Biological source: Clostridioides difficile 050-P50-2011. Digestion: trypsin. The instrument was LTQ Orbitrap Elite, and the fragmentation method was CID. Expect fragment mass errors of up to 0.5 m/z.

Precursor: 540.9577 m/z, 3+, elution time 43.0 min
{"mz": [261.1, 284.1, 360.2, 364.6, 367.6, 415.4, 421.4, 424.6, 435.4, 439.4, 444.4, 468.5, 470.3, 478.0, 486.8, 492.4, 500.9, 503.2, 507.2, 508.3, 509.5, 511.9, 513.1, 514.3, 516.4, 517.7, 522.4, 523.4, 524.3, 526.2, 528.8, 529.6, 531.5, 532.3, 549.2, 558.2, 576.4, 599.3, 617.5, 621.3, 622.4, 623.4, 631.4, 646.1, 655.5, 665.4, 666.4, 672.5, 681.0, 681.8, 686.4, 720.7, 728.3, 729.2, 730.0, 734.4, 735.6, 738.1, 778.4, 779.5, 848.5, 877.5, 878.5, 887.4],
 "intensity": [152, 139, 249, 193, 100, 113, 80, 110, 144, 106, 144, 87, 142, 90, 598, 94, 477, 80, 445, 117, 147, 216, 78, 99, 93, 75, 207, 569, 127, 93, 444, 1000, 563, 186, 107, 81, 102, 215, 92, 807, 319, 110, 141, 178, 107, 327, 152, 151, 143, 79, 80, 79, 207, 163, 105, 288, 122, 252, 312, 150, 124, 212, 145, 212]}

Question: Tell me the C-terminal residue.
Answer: Lysine (K).

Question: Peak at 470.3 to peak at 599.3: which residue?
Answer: The gap comes to 129.0. The residue that fits is glutamate (E), residue mass 129.0.

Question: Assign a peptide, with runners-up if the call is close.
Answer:
1. LKEVESSNLNFVNK [99%]

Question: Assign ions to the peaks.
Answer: {"261.1": "y2", "360.2": "y3", "507.2": "y4", "621.3": "y5", "734.4": "y6", "848.5": "y7", "468.5": "y8++", "511.9": "y9++", "576.4": "y10++", "470.3": "b4", "599.3": "b5", "686.4": "b6", "887.4": "b8", "444.4": "b8++", "500.9": "b9++", "631.4": "b11++", "681.0": "b12++", "738.1": "b13++", "508.3": "y4 M+1", "622.4": "y5 M+1"}

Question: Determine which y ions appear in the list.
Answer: y2, y3, y4, y5, y6, y7, y8, y9 and y10.

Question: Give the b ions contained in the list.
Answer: b4, b5, b6, b8, b9, b11, b12 and b13.